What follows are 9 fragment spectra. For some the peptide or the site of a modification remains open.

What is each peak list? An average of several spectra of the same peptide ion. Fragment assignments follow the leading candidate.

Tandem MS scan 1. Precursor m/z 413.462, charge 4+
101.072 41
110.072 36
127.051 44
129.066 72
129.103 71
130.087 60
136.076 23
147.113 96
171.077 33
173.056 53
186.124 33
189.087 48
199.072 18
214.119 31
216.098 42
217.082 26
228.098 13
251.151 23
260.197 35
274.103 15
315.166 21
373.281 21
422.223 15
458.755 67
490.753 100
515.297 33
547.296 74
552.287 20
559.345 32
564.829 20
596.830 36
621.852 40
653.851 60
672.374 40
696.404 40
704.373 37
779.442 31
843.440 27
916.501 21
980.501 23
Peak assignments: 147.11 is y1+ +K, 260.20 is y2+ +L, 373.28 is y3+ +L, 559.35 is y5+ +GE, 696.40 is y6+ +H, 843.44 is y7+ +M[Oxidation], 422.22 is y7++, 980.50 is y8+ +H, 490.75 is y8++, 547.30 is y9++ +I, 596.83 is y10++ +V, 653.85 is y11++ +N, 704.37 is y12++ +T, 129.07 is b2+ +AG, 129.10 is y1-H2O+, 130.09 is y1-NH3+, 779.44 is y7-CH4SO+, 916.50 is y8-CH4SO+, 458.76 is y8-CH4SO++, 515.30 is y9-CH4SO++, 564.83 is y10-CH4SO++, 621.85 is y11-CH4SO++, 672.37 is y12-CH4SO++, 101.07 is a2+, 216.10 is a3+, 173.06 is internal GN[Deamidated], 186.12 is internal NV-CO, 189.09 is internal N[Deamidated]T-CO, 199.07 is internal N[Deamidated]T-H2O, 214.12 is internal NV, 217.08 is internal N[Deamidated]T, 251.15 is internal IH, 274.10 is internal GN[Deamidated]T, 315.17 is internal TNV, 110.07 is Imm-H
Rank 1: AGN[Deamidated]TNVIHM[Oxidation]HGELLK
Assignment confidence: 85%
Other possibilities: AGNTN[Deamidated]VIHM[Oxidation]HGELLK (confidence 10%)
Same sequence; the site is what is uncertain.

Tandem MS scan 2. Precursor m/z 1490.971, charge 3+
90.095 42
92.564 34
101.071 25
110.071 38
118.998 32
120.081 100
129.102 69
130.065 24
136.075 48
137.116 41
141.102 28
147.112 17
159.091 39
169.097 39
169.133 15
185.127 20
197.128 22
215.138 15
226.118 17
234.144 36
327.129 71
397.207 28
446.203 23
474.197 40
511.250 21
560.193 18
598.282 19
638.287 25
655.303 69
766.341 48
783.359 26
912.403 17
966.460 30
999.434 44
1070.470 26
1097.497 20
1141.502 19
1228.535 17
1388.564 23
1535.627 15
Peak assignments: 147.11 is y1+ +K, 234.14 is y2+ +S, 397.21 is y3+ +Y, 511.25 is y4+ +N, 598.28 is y5+ +S, 655.30 is y6+ +G, 783.36 is y7+ +Q, 912.40 is y8+ +E, 999.43 is y9+ +S, 1070.47 is y10+ +A, 1141.50 is y11+ +A, 1388.56 is y13+ +SC[Carbamidomethyl], 1535.63 is y14+ +F, 638.29 is b6+, 766.34 is b7+ +Q, 966.46 is b9+ +TV, 1097.50 is b10+ +M, 1228.54 is b11+ +M, 129.10 is y1-H2O+, 197.13 is internal TL-H2O, 215.14 is internal TL, 327.13 is internal PDN, 474.20 is internal PDNF, 101.07 is Imm-Q, 110.07 is Imm-H, 120.08 is Imm-F, 136.08 is Imm-Y, 159.09 is Imm-W
Rank 1: AKDGEHQTVMMGWTGDNGDPDNFFATLFSC[Carbamidomethyl]AASEQGSNYSK
Assignment confidence: 90%

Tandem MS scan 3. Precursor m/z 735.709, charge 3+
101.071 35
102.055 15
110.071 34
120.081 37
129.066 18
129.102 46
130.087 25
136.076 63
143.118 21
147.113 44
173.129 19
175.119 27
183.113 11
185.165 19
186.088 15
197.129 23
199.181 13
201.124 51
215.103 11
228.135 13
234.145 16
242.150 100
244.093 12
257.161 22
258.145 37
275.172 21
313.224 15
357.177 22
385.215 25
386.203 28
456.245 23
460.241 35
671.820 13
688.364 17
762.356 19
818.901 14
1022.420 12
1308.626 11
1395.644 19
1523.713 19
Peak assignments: 147.11 is y1+ +K, 275.17 is y2+ +Q, 688.36 is y6+, 1308.63 is y12+, 1395.64 is y13+ +S, 1523.71 is y15+ +GA, 762.36 is y15++, 818.90 is y16++ +L, 129.07 is b2+ +AG, 242.15 is b3+ +L, 456.25 is b5+ +VD, 129.10 is y1-H2O+, 130.09 is y1-NH3+, 257.16 is y2-H2O+, 258.15 is y2-NH3+, 385.22 is y3-H2O+, 386.20 is y3-NH3+, 101.07 is a2+, 186.09 is internal QG, 215.10 is internal VD, 228.14 is internal VQ, 357.18 is internal EVQ, 102.06 is Imm-E
Rank 1: AGLVDILGASGAENVQGEVQQK with a sodium ion in place of a proton (+21.982 Da); the site is not settled
Assignment confidence: 90%

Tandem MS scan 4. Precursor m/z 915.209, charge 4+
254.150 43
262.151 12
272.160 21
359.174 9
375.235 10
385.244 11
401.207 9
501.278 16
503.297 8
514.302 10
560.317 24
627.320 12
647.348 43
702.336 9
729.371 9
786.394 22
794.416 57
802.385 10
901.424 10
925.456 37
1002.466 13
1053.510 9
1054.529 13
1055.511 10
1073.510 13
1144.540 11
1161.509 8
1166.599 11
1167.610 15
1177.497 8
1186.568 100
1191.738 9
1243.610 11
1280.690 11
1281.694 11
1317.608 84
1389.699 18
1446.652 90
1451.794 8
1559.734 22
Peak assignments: 1389.70 is y12+, 786.39 is y14-H2O++, 794.42 is b8-H2O+
Rank 1: AM[Oxidation]PNTPALVNAGMTSVTPN[Deamidated]ALVTPEDTADVLNIFR
Assignment confidence: 20%
Other possibilities: AMPNTPALVNAGM[Oxidation]TSVTPN[Deamidated]ALVTPEDTADVLNIFR (confidence 15%); AM[Oxidation]PNTPALVN[Deamidated]AGMTSVTPNALVTPEDTADVLNIFR (confidence 10%); AM[Oxidation]PN[Deamidated]TPALVNAGMTSVTPNALVTPEDTADVLNIFR (confidence 5%)
Same sequence; the site is what is uncertain.

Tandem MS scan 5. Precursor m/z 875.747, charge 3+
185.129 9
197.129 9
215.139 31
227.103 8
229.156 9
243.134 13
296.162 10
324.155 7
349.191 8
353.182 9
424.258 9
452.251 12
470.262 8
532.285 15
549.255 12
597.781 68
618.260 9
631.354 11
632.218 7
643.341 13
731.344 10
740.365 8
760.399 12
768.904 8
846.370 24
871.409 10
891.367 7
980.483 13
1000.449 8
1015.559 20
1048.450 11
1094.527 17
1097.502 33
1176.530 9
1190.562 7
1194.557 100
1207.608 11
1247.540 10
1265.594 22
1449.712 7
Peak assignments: 532.29 is y6+, 631.35 is y7+ +V, 760.40 is y8+ +E, 980.48 is y10+ +GY, 1094.53 is y11+ +N, 1207.61 is y12+ +I
Rank 1: AAPENAVAN[Deamidated]AYDMVINGYEVGGGSVR
Assignment confidence: 30%
Other possibilities: AAPEN[Deamidated]AVANAYDMVINGYEVGGGSVR (confidence 30%)
Same sequence; the site is what is uncertain.

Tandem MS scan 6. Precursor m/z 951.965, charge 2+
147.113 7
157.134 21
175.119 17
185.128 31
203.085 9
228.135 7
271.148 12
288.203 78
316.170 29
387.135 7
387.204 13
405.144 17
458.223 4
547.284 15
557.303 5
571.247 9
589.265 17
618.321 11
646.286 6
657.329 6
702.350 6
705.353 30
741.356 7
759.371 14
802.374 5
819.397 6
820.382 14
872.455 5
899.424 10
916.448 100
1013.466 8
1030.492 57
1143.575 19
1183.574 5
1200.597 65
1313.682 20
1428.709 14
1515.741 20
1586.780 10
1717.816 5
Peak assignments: 175.12 is y1+ +R, 288.20 is y2+ +I, 547.28 is y5+ +GSD, 618.32 is y6+ +A, 705.35 is y7+ +S, 819.40 is y8+ +N, 916.45 is y9+ +P, 185.13 is b2+ +AI, 316.17 is b3+ +M, 387.20 is b4+ +A, 589.27 is b6+ +SD, 702.35 is b7+ +L, 759.37 is b8+ +G, 872.46 is b9+ +L, 802.37 is y8-NH3+, 899.42 is y9-NH3+, 1013.47 is y10-H2O+, 1183.57 is y12-H2O+, 741.36 is b8-H2O+, 157.13 is a2+, 203.09 is internal MA, 405.14 is internal MASD
Rank 1: AIMASDLGLN[Deamidated]PNSAGSDIR
Assignment confidence: 99%

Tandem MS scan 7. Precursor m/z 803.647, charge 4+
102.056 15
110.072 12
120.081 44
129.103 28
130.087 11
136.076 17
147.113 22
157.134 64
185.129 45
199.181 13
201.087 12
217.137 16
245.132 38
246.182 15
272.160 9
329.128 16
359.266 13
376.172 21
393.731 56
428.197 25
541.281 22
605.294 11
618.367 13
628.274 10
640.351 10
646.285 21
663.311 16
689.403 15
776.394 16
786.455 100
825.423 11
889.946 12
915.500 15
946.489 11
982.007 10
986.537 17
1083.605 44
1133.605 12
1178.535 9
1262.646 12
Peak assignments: 147.11 is y1+ +K, 246.18 is y2+ +V, 359.27 is y3+ +I, 618.37 is y5+ +C[Carbamidomethyl]V, 689.40 is y6+ +A, 786.46 is y7+ +P, 393.73 is y7++, 915.50 is y8+ +E, 986.54 is y9+ +A, 1133.61 is y10+ +F, 1262.65 is y11+ +E, 825.42 is y14++ +C[Carbamidomethyl]VK, 889.95 is y15++ +E, 946.49 is y16++ +L, 982.01 is y17++ +A, 185.13 is b2+ +AL, 272.16 is b3+ +S, 663.31 is b6+ +YNN, 776.39 is b7+ +I, 1178.54 is b11+, 129.10 is y1-H2O+, 130.09 is y1-NH3+, 646.29 is b6-NH3+, 157.13 is a2+, 201.09 is internal AE, 329.13 is internal PAC[Carbamidomethyl], 428.20 is internal PAC[Carbamidomethyl]V, 541.28 is internal PAC[Carbamidomethyl]VI, 640.35 is internal PAC[Carbamidomethyl]VIV, 102.06 is Imm-E, 120.08 is Imm-F, 136.08 is Imm-Y
Rank 1: ALSYNNIADTDAALEC[Carbamidomethyl]VKEFAEPAC[Carbamidomethyl]VIVK
Assignment confidence: 99%

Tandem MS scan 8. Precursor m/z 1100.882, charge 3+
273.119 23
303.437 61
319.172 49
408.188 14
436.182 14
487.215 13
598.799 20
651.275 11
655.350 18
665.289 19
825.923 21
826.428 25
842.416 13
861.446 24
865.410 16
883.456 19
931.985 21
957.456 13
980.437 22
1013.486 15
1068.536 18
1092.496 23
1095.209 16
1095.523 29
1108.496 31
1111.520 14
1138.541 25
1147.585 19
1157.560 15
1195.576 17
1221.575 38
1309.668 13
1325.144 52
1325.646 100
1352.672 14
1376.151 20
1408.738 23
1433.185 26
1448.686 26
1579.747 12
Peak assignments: 665.29 is y6+, 865.41 is y8+ +SI, 980.44 is y9+ +D, 1108.50 is y10+ +Q, 1221.58 is y11+ +L, 1448.69 is y14+ +GGI, 1579.75 is y15+ +M, 883.46 is b8+, 1068.54 is b10+ +GQ, 598.80 is b11++ +Q, 1309.67 is b12+ +L, 655.35 is b12++, 1408.74 is b13+ +V, 825.92 is b15++ +NQ, 861.45 is b16++ +A, 1157.56 is y11-CH4SO+, 1095.21 is parent-NH3+++, 826.43 is b15++ 13C
Rank 1: AIDQVRAEGQQLVNQAMGGILQDSINEM[Oxidation]GAK
Assignment confidence: 90%

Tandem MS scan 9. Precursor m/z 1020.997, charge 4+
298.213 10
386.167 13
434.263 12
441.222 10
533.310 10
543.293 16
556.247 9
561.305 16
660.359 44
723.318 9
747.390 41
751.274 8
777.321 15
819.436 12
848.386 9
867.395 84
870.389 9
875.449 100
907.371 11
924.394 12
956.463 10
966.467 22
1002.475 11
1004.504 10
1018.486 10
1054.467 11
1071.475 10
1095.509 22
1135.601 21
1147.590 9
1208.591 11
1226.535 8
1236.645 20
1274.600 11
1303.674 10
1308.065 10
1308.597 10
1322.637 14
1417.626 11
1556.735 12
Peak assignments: 441.22 is y3+ +HER, 556.25 is y4+ +D, 867.40 is y7+ +PVD, 966.47 is y8+ +V, 1095.51 is y9+ +E, 1208.59 is y10+ +L, 1322.64 is y11+ +N, 1556.74 is y13+ +SF, 561.31 is b6+, 543.29 is b6-H2O+, 533.31 is a6+
Rank 1: AFATGLPVFM[Oxidation]VNTN[Deamidated]TWQTSLSLQSFNLEVPVDDHER
Assignment confidence: 45%
Other possibilities: AFATGLPVFM[Oxidation]VN[Deamidated]TNTWQTSLSLQSFNLEVPVDDHER (confidence 45%)
Same sequence; the site is what is uncertain.

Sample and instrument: Sample from Escherichia coli. Fragmentation type: HCD.